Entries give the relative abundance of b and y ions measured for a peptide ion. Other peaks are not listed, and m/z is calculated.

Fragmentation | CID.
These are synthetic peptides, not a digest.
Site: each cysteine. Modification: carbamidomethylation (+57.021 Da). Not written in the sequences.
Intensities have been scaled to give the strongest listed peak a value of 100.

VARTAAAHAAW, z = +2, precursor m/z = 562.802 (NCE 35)
205.097 → 3 y1
276.134 → 2 y2
347.171 → 1 y3
389.720 → 44 b8^2+
425.238 → 87 b9^2+
460.757 → 100 b10^2+
484.230 → 3 y4
499.299 → 1 b5
570.336 → 3 b6
641.373 → 17 b7
778.432 → 11 b8
849.469 → 5 b9
920.506 → 1 b10

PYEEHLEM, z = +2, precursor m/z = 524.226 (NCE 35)
150.058 → 2 y1
261.123 → 20 b2
279.101 → 9 y2
328.637 → 3 b5^2+
385.179 → 10 b6^2+
390.166 → 3 b3
392.185 → 5 y3
394.168 → 1 y6^2+
449.701 → 100 b7^2+
475.700 → 2 y7^2+
656.267 → 10 b5
658.286 → 4 y5
769.352 → 20 b6
787.329 → 14 y6
898.394 → 10 b7
950.392 → 5 y7

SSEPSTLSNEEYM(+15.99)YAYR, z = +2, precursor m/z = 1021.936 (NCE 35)
338.182 → 3 y2
409.219 → 4 y3
572.283 → 7 y4
702.330 → 5 b7
719.318 → 6 y5
778.340 → 1 y12^2+
789.362 → 2 b8
870.383 → 100 y14^2+
882.381 → 11 y6
903.405 → 1 b9
1011.424 → 7 y7
1140.467 → 8 y8
1161.491 → 2 b11
1254.510 → 12 y9
1324.554 → 4 b12
1341.542 → 41 y10
1454.626 → 11 y11
1471.589 → 3 b13
1555.673 → 4 y12
1634.653 → 2 b14
1642.705 → 1 y13
1705.690 → 2 b15
1739.758 → 3 y14
1868.753 → 2 b16

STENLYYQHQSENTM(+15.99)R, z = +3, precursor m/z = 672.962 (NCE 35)
318.130 → 2 b3
423.202 → 2 y3
432.173 → 3 b4
441.193 → 1 y7^2+
509.722 → 15 y8^2+
537.245 → 8 y4
545.257 → 15 b5
573.751 → 6 y9^2+
632.783 → 3 b10^2+
655.283 → 63 y10^2+
666.288 → 2 y5
708.320 → 7 b6
736.815 → 100 y11^2+
740.821 → 3 b12^2+
753.320 → 4 y6
793.357 → 19 y12^2+
797.842 → 4 b13^2+
850.378 → 39 y13^2+
871.383 → 2 b7
881.378 → 1 y7
914.900 → 46 y14^2+
999.442 → 1 b8
1018.437 → 1 y8

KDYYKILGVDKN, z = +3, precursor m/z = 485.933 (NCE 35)
244.129 → 11 b2
261.156 → 6 y2
323.182 → 6 y6^2+
376.183 → 6 y3
379.724 → 6 y7^2+
406.221 → 17 b6^2+
407.193 → 11 b3
443.771 → 2 y8^2+
462.763 → 32 b7^2+
475.251 → 64 y4
525.303 → 9 y9^2+
532.273 → 57 y5
540.808 → 2 b9^2+
570.256 → 11 b4
598.322 → 28 b10^2+
606.835 → 17 y10^2+
645.357 → 34 y6
662.369 → 38 b11^2+
664.348 → 100 y11^2+
698.351 → 26 b5
758.441 → 9 y7
811.435 → 9 b6
1195.636 → 4 b10

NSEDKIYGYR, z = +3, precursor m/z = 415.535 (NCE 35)
175.119 → 6 y1
202.082 → 25 b2
279.637 → 53 y4^2+
331.125 → 6 b3
336.179 → 12 y5^2+
338.182 → 22 y2
344.169 → 6 b6^2+
395.204 → 88 y3
400.227 → 9 y6^2+
425.701 → 6 b7^2+
457.740 → 56 y7^2+
522.261 → 100 y8^2+
558.267 → 59 y4
565.777 → 72 y9^2+
574.247 → 12 b5
671.351 → 6 y5
687.331 → 16 b6

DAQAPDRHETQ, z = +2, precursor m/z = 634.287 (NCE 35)
248.124 → 4 y2
315.130 → 11 b3
386.167 → 15 b4
393.180 → 14 y6^2+
441.707 → 4 y7^2+
477.225 → 26 y8^2+
510.728 → 10 b9^2+
514.226 → 6 y4
541.255 → 2 y9^2+
561.252 → 100 b10^2+
576.773 → 36 y10^2+
598.247 → 13 b6
670.327 → 7 y5
754.348 → 6 b7
785.354 → 2 y6
882.406 → 70 y7
891.407 → 4 b8
953.444 → 17 y8
1020.449 → 11 b9
1121.497 → 8 b10

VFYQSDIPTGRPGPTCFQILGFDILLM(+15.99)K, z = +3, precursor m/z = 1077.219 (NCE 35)
407.232 → 1 y3
538.266 → 2 b4
633.400 → 2 y5
740.325 → 4 b6
748.427 → 1 y6
808.907 → 1 b15^2+
853.409 → 11 b7
888.922 → 1 b16^2+
895.496 → 2 y7
906.475 → 1 y15^2+
934.986 → 1 y16^2+
950.462 → 1 b8
952.517 → 10 y8
983.512 → 19 y17^2+
1026.486 → 4 b18^2+
1051.510 → 2 b9
1061.563 → 2 y18^2+
1065.601 → 6 y9
1139.570 → 8 b20^2+
1140.598 → 8 y20^2+
1178.685 → 3 y10
1189.124 → 100 y21^2+
1245.666 → 11 y22^2+
1264.632 → 8 b11
1303.179 → 7 y23^2+
1306.744 → 2 y11
1346.695 → 13 y24^2+
1410.725 → 4 y25^2+
1412.212 → 6 b25^2+
1542.272 → 1 b27^2+

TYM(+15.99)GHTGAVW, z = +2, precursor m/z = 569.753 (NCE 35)
205.097 → 31 y1
265.118 → 6 b2
304.166 → 9 y2
412.154 → 1 b3
418.174 → 2 b8^2+
432.224 → 1 y4
437.697 → 3 y8^2+
467.708 → 16 b9^2+
519.229 → 4 y9^2+
533.272 → 3 y5
606.234 → 4 b5
670.331 → 3 y6
707.282 → 1 b6
727.352 → 9 y7
764.303 → 2 b7
835.340 → 17 b8
874.388 → 23 y8
934.409 → 100 b9

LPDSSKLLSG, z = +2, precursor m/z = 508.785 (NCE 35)
163.071 → 3 y2
211.144 → 3 b2
276.155 → 1 y3
326.171 → 2 b3
371.211 → 3 b7^2+
413.203 → 2 b4
427.753 → 7 b8^2+
452.243 → 100 y9^2+
471.269 → 8 b9^2+
500.235 → 11 b5
517.334 → 2 y5
604.366 → 6 y6
628.330 → 4 b6
691.398 → 9 y7
741.414 → 5 b7
806.425 → 18 y8
854.498 → 12 b8
903.478 → 8 y9

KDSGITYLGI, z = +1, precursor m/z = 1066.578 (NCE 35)
465.271 → 2 y4
501.267 → 12 b5
566.318 → 2 y5
602.314 → 10 b6
765.378 → 31 b7
823.456 → 3 y8
878.462 → 100 b8
935.483 → 28 b9
938.483 → 1 y9

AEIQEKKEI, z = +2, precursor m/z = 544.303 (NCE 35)
201.087 → 12 b2
259.171 → 1 y4^2+
261.145 → 2 y2
314.171 → 5 b3
387.721 → 6 y6^2+
389.239 → 8 y3
414.235 → 5 b7^2+
442.230 → 2 b4
444.263 → 100 y7^2+
478.756 → 39 b8^2+
508.785 → 6 y8^2+
517.334 → 22 y4
571.272 → 7 b5
646.377 → 10 y5
699.367 → 3 b6
774.436 → 12 y6
827.462 → 13 b7
887.520 → 8 y7
956.505 → 1 b8

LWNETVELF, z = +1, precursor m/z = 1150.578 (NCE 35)
414.214 → 2 b3
543.256 → 5 b4
608.329 → 1 y5
644.304 → 6 b5
737.372 → 2 y6
743.372 → 20 b6
851.415 → 6 y7
872.415 → 31 b7
985.499 → 100 b8